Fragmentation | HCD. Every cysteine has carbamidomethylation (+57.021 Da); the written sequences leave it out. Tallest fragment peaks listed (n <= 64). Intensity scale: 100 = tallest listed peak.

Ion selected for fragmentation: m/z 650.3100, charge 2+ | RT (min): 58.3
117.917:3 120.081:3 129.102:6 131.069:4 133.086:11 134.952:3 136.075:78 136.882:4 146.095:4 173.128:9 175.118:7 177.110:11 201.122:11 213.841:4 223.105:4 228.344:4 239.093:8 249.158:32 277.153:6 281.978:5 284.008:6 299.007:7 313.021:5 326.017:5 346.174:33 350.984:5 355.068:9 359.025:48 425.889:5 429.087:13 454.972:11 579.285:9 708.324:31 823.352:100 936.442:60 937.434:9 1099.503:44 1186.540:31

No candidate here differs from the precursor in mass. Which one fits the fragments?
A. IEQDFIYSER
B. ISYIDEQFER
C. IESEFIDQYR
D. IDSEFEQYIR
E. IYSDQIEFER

B, ISYIDEQFER. Matched b and y ions by option: 2 for A, 8 for B, 2 for C, 2 for D and 4 for E.

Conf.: 99%
Fragment ions:
  175.118 y1
  579.285 y4
  708.324 y5
  823.352 y6
  936.442 y7
  1099.503 y8
  1186.540 y9
  201.122 b2
  346.174 b3-H2O
  173.128 a2
  249.158 internal-YI-CO
  277.153 internal-YI
  120.081 imm. F
  136.075 imm. Y